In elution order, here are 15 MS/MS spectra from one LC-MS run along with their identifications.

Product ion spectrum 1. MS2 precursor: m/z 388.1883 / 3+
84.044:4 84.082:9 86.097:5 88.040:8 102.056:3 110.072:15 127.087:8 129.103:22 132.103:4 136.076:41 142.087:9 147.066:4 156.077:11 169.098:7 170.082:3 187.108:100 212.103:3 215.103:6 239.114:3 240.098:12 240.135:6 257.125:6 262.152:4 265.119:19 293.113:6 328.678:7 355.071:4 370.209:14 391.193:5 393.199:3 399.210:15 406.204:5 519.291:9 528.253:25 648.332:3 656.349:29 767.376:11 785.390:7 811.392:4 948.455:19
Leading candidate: DVYEKESRH (99%)
Modifications: none
Calculated mass: 1161.5415 Da
Mass error: +1.4 ppm
Share of listed intensity explained: 71%
Protein match: Dual specificity protein phosphatase 14 (DUSP14, O95147)
Taxon: Homo sapiens
Peaks accounted for: 84.044 is immonium E-H2O; 84.082 is immonium K-NH3; 88.040 is a1; 102.056 is immonium E; 110.072 is immonium H; 136.076 is immonium Y; 156.077 is y1; 187.108 is a2; 215.103 is b2; 265.119 is int. YE-CO; 293.113 is int. YE; 328.678 is y5++; 393.199 is y6++; 399.210 is y3; 528.253 is y4; 656.349 is y5; 767.376 is y6-H2O; 785.390 is y6; 948.455 is y7

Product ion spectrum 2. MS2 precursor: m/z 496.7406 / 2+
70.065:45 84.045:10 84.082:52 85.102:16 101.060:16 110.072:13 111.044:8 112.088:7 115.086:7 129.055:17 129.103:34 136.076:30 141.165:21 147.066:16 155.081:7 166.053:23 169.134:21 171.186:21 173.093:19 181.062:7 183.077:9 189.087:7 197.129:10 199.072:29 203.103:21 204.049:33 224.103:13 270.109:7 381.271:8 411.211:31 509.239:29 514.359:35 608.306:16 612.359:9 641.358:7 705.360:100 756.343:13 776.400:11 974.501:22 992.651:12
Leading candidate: ESAPVKGGTM(ox) (99%)
Modifications: oxidation on M10
Calculated mass: 991.4644 Da
Mass error: +2.2 ppm
Share of listed intensity explained: 44%
Protein match: SWI/SNF complex subunit SMARCC2 (SMARCC2, Q8TAQ2)
Taxon: Homo sapiens
Peaks accounted for: 70.065 is immonium P; 84.045 is immonium E-H2O; 84.082 is immonium K-NH3; 166.053 is y1; 189.087 is a2; 199.072 is b2-H2O; 203.103 is y2-CH4SO; 270.109 is b3-H2O; 509.239 is y5; 608.306 is y6; 641.358 is y7-CH4SO; 705.360 is y7; 776.400 is y8

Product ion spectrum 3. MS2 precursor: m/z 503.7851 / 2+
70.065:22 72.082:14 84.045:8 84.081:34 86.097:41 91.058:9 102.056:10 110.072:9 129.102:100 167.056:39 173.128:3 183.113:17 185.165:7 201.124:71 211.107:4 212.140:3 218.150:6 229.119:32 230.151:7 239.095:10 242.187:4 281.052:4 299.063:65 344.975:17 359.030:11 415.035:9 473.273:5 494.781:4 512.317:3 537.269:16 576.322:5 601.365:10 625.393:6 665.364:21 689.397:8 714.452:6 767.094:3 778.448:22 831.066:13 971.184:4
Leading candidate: EVIKAM(ox)TKA (99%)
Modifications: oxidation on M6
Calculated mass: 1005.5529 Da
Mass error: +2.8 ppm
Share of listed intensity explained: 44%
Protein match: Acyl-coenzyme A thioesterase 13 (ACOT13, Q9NPJ3)
Taxon: Homo sapiens
Peaks accounted for: 72.082 is immonium V; 84.045 is immonium E-H2O; 84.081 is immonium K-NH3; 86.097 is immonium L/I; 102.056 is a1; 201.124 is a2; 211.107 is b2-H2O; 218.150 is y2; 229.119 is b2; 473.273 is y5-CH4SO; 494.781 is precursor-H2O++; 537.269 is y5; 601.365 is y6-CH4SO; 665.364 is y6; 714.452 is y7-CH4SO; 778.448 is y7

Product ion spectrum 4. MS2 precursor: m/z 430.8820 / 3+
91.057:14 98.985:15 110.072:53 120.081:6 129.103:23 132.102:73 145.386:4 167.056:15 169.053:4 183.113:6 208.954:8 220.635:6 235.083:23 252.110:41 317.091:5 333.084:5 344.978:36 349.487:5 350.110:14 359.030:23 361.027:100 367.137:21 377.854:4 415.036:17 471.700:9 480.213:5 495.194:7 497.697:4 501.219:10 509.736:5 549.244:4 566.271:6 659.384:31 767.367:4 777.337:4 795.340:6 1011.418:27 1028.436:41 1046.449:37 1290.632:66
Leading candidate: NHDQHGRNSLL (99%)
Modifications: none
Calculated mass: 1289.6225 Da
Mass error: +1.3 ppm
Share of listed intensity explained: 53%
Protein match: Dedicator of cytokinesis protein 7 (DOCK7, Q96N67)
Taxon: Homo sapiens
Peaks accounted for: 110.072 is immonium H; 132.102 is y1; 235.083 is b2-NH3; 252.110 is b2; 350.110 is b3-NH3; 367.137 is b3; 471.700 is b8-NH3++; 480.213 is b8++; 495.194 is b4; 659.384 is y6; 1028.436 is b9-H2O; 1046.449 is b9; 1290.632 is precursor

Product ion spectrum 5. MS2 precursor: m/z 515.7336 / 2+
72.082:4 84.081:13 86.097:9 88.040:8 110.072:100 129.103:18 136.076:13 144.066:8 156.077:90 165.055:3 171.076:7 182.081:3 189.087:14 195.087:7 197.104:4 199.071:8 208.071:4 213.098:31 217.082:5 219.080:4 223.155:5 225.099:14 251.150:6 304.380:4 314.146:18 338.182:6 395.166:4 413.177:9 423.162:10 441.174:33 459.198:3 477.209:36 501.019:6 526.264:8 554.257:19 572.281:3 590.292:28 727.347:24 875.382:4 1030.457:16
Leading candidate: DTSHIYTGH (99%)
Modifications: none
Calculated mass: 1029.4516 Da
Mass error: +1.0 ppm
Share of listed intensity explained: 87%
Protein match: Disintegrin and metalloproteinase domain-containing protein 10 (ADAM10, O14672)
Taxon: Homo sapiens
Peaks accounted for: 86.097 is immonium L/I; 88.040 is a1; 110.072 is immonium H; 136.076 is immonium Y; 156.077 is y1; 189.087 is a2; 195.087 is y2-H2O; 197.104 is int. SH-CO; 199.071 is b2-H2O; 213.098 is y2; 217.082 is b2; 223.155 is int. HI-CO; 225.099 is int. SH; 251.150 is int. HI; 314.146 is y3; 338.182 is int. SHI; 413.177 is a4; 423.162 is b4-H2O; 441.174 is b4; 459.198 is y4-H2O; 477.209 is y4; 526.264 is a5; 554.257 is b5; 572.281 is y5-H2O; 590.292 is y5; 727.347 is y6; 875.382 is b8; 1030.457 is precursor

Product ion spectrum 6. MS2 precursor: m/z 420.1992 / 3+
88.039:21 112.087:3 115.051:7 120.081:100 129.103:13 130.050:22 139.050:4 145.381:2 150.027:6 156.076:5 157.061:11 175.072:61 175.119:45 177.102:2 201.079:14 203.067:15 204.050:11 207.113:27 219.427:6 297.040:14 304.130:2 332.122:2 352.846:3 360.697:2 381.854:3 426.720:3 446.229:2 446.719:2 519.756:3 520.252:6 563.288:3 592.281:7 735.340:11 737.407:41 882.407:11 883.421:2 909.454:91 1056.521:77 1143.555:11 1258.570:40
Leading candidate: DSFGDKYRDR (99%)
Modifications: none
Calculated mass: 1257.5738 Da
Mass error: +1.6 ppm
Share of listed intensity explained: 70%
Protein match: Eukaryotic translation initiation factor 4B (EIF4B, P23588)
Taxon: Homo sapiens
Peaks accounted for: 88.039 is a1; 112.087 is immonium R-NH3; 120.081 is immonium F; 175.072 is a2; 175.119 is y1; 203.067 is b2; 332.122 is b3-H2O; 352.846 is y8+++; 360.697 is y5-NH3++; 381.854 is y9+++; 426.720 is y6++; 446.229 is y7-H2O++; 446.719 is y7-NH3++; 519.756 is y8-H2O++; 520.252 is y8-NH3++; 592.281 is y4-NH3; 737.407 is y5; 909.454 is y7; 1056.521 is y8; 1143.555 is y9

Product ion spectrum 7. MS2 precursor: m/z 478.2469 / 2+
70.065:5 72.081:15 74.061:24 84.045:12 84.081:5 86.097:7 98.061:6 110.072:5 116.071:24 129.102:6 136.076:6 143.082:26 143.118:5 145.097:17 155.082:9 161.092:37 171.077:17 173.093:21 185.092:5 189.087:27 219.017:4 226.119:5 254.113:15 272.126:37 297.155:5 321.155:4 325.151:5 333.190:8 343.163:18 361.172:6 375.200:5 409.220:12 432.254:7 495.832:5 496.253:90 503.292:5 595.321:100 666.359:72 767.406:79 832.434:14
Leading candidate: STTAVSARY (99%)
Modifications: none
Calculated mass: 954.4771 Da
Mass error: +2.3 ppm
Share of listed intensity explained: 77%
Protein match: Syntaxin-binding protein 1 (STXBP1, P61764)
Taxon: Homo sapiens
Peaks accounted for: 72.081 is immonium V; 74.061 is immonium T; 136.076 is immonium Y; 145.097 is int. TA-CO; 155.082 is int. TA-H2O; 161.092 is a2; 171.077 is b2-H2O; 173.093 is int. TA; 189.087 is b2; 272.126 is b3-H2O; 321.155 is y2-NH3; 343.163 is b4-H2O; 361.172 is b4; 375.200 is y7-H2O++; 409.220 is y3; 496.253 is y4; 595.321 is y5; 666.359 is y6; 767.406 is y7

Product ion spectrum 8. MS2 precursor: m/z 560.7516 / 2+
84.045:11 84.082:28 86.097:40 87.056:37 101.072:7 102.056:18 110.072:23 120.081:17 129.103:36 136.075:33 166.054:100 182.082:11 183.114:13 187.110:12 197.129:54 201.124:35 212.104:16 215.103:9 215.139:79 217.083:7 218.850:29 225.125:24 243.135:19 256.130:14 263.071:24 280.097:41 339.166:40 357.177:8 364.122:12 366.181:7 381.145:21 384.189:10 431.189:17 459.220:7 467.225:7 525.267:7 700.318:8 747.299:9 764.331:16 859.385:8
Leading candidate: EINPASQTNM(ox) (99%)
Modifications: oxidation on M10
Calculated mass: 1119.4866 Da
Mass error: +1.8 ppm
Share of listed intensity explained: 62%
Protein match: GPI-anchor transamidase (PIGK, Q92643)
Taxon: Homo sapiens
Peaks accounted for: 84.045 is immonium E-H2O; 86.097 is immonium L/I; 87.056 is immonium N; 101.072 is immonium Q; 102.056 is a1; 166.054 is y1; 212.104 is int. NP; 215.139 is a2; 225.125 is b2-H2O; 243.135 is b2; 256.130 is int. PAS; 263.071 is y2-NH3; 280.097 is y2; 339.166 is b3-H2O; 357.177 is b3; 364.122 is y3-NH3; 381.145 is y3; 384.189 is int. PASQ; 431.189 is int. SQTN; 525.267 is b5; 747.299 is y7-NH3; 764.331 is y7

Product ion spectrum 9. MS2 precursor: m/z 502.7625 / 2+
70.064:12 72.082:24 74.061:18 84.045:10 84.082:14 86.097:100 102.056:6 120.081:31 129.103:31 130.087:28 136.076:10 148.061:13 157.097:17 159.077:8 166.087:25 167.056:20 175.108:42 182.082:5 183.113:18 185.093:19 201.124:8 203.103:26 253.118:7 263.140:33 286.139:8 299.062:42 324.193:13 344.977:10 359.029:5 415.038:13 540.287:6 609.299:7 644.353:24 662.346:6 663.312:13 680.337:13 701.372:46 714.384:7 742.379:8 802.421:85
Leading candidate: TTTGPRQPF (99%)
Modifications: none
Calculated mass: 1003.5087 Da
Mass error: +1.7 ppm
Share of listed intensity explained: 48%
Protein match: Centrosomal protein of 170 kDa protein B (CEP170B, Q9Y4F5)
Taxon: Homo sapiens
Peaks accounted for: 70.064 is immonium P; 74.061 is a1; 84.045 is immonium Q-NH3; 120.081 is immonium F; 159.077 is int. TG; 166.087 is y1; 175.108 is a2; 185.093 is b2-H2O; 203.103 is b2; 263.140 is y2; 286.139 is b3-H2O; 644.353 is y5; 701.372 is y6; 742.379 is b7; 802.421 is y7

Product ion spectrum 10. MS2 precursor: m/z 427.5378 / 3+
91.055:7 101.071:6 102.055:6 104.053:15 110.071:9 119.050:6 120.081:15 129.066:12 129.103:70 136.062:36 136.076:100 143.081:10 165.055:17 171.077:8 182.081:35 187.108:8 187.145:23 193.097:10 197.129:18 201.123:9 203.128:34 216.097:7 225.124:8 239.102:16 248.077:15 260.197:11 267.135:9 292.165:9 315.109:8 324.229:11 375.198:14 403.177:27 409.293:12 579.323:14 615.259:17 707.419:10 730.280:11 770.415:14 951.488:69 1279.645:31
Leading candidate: MRDPDDQYKL (90%)
Modifications: none
Calculated mass: 1279.5867 Da
Mass error: +3.8 ppm
Share of listed intensity explained: 24%
Protein match: U6 snRNA-associated Sm-like protein LSm7 (LSM7, Q9UK45)
Taxon: Homo sapiens
Peaks accounted for: 101.071 is immonium Q; 104.053 is immonium M; 136.076 is immonium Y; 260.197 is y2; 403.177 is b3; 615.259 is b5; 730.280 is b6

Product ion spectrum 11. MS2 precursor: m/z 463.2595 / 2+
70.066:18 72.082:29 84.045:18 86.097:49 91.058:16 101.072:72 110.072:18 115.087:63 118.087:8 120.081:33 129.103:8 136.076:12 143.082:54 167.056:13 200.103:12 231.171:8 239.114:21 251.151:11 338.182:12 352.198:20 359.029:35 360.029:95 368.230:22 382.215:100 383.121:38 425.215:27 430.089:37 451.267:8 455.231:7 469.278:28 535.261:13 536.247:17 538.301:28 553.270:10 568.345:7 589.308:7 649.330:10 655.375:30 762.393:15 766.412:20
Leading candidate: AAQSVTHIV (99%)
Modifications: none
Calculated mass: 924.5029 Da
Mass error: +1.7 ppm
Share of listed intensity explained: 47%
Protein match: MMS19 nucleotide excision repair protein homolog (MMS19, Q96T76)
Taxon: Homo sapiens
Peaks accounted for: 72.082 is immonium V; 84.045 is immonium Q-NH3; 86.097 is immonium L/I; 101.072 is immonium Q; 110.072 is immonium H; 115.087 is a2; 118.087 is y1; 143.082 is b2; 231.171 is y2; 338.182 is int. VTH; 352.198 is int. THI; 368.230 is y3; 425.215 is int. SVTH; 451.267 is y4-H2O; 469.278 is y4; 568.345 is y5; 655.375 is y6; 766.412 is y7-NH3

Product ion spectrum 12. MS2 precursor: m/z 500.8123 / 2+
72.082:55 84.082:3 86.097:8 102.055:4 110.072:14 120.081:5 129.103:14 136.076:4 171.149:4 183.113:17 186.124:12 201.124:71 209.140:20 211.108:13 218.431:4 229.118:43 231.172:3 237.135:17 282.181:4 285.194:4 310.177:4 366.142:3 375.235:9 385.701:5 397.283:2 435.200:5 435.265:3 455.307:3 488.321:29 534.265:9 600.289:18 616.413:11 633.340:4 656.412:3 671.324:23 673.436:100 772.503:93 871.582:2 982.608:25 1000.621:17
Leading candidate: EVVGKIRSL (99%)
Modifications: none
Calculated mass: 999.6077 Da
Mass error: +2.4 ppm
Share of listed intensity explained: 70%
Protein match: Inactive tyrosine-protein kinase PEAK1 (PEAK1, Q9H792)
Taxon: Homo sapiens
Peaks accounted for: 72.082 is immonium V; 84.082 is immonium K-NH3; 86.097 is immonium L/I; 102.055 is a1; 186.124 is int. GK; 201.124 is a2; 211.108 is b2-H2O; 229.118 is b2; 285.194 is int. VGK; 310.177 is b3-H2O; 375.235 is y3; 435.265 is b8++; 455.307 is int. GKIR; 488.321 is y4; 616.413 is y5; 656.412 is y6-NH3; 673.436 is y6; 772.503 is y7; 1000.621 is precursor

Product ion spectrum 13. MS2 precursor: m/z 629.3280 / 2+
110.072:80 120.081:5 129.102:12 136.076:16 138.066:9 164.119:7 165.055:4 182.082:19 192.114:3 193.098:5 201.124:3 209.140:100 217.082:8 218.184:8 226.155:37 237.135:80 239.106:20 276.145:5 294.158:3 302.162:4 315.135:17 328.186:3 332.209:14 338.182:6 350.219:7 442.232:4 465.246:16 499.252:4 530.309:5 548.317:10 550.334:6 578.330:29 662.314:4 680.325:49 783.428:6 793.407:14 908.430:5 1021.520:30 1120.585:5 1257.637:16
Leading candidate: HVIDLPKSEGY (99%)
Modifications: none
Calculated mass: 1256.6401 Da
Mass error: +1.1 ppm
Share of listed intensity explained: 81%
Protein match: Nuclear receptor ROR-beta (RORB, Q92753)
Taxon: Homo sapiens
Peaks accounted for: 110.072 is immonium H; 136.076 is immonium Y; 182.082 is y1; 209.140 is a2; 217.082 is int. SE; 226.155 is int. PK; 237.135 is b2; 239.106 is y2; 328.186 is int. VID; 332.209 is b3-H2O; 350.219 is b3; 442.232 is int. PKSE; 465.246 is b4; 499.252 is int. PKSEG; 550.334 is a5; 578.330 is b5; 662.314 is y6-H2O; 680.325 is y6; 793.407 is y7; 908.430 is y8; 1021.520 is y9; 1120.585 is y10

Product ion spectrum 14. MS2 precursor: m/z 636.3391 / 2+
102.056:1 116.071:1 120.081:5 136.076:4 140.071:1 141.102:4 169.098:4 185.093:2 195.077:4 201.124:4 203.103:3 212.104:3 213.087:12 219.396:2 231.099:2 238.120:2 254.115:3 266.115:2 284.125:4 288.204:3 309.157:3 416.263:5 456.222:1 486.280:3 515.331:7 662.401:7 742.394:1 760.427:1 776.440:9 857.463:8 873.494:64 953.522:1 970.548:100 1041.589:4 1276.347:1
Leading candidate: ETAPPNFVQRL (99%)
Modifications: none
Calculated mass: 1270.6670 Da
Mass error: -2.6 ppm
Share of listed intensity explained: 86%
Protein match: Titin (TTN, Q8WZ42)
Taxon: Homo sapiens
Peaks accounted for: 102.056 is a1; 120.081 is immonium F; 141.102 is int. AP-CO; 169.098 is int. AP; 203.103 is a2; 212.104 is int. PN; 213.087 is b2-H2O; 231.099 is b2; 284.125 is b3-H2O; 288.204 is y2; 309.157 is int. PPN; 416.263 is y3; 456.222 is int. PPNF; 515.331 is y4; 662.401 is y5; 776.440 is y6; 873.494 is y7; 953.522 is y8-NH3; 970.548 is y8; 1041.589 is y9

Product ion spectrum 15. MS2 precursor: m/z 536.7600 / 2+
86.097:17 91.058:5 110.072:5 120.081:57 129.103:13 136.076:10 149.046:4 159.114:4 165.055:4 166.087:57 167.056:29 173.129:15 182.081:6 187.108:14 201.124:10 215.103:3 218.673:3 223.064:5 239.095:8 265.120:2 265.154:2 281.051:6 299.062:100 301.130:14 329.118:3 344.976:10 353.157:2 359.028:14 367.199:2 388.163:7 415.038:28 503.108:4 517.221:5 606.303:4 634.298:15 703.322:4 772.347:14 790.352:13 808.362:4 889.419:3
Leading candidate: YHSFVSSVF (99%)
Modifications: none
Calculated mass: 1071.5025 Da
Mass error: +2.7 ppm
Share of listed intensity explained: 38%
Protein match: Protein-L-histidine N-pros-methyltransferase (METTL9, Q9H1A3)
Taxon: Homo sapiens
Peaks accounted for: 110.072 is immonium H; 120.081 is immonium F; 136.076 is immonium Y; 166.087 is y1; 265.154 is y2; 301.130 is b2; 388.163 is b3; 517.221 is b4-H2O; 606.303 is a5; 634.298 is b5; 703.322 is b6-H2O; 790.352 is b7-H2O; 808.362 is b7; 889.419 is b8-H2O

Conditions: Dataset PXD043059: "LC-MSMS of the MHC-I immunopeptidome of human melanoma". Organism of origin: Homo sapiens. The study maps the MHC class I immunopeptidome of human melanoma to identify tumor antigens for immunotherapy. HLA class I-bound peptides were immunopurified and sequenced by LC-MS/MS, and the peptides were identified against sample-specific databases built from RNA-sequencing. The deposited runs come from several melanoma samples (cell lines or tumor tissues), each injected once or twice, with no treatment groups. Recorded for this sample: extract: MHC class I immunoprecipitated peptides. No protease digestion was performed before the peptides were measured. The mass spectrometer used for acquisition was orbitrap.